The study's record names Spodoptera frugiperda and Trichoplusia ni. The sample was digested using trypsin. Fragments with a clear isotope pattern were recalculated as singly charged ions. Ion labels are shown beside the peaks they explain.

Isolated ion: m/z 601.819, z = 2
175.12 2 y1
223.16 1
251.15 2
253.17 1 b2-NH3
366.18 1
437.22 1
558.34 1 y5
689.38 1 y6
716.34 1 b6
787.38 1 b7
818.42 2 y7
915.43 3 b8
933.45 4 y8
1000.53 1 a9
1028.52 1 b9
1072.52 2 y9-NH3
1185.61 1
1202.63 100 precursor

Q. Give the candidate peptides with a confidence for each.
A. LRDEMAAQLR, probability 99%

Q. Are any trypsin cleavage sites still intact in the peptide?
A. 1; cleavage was missed after R2.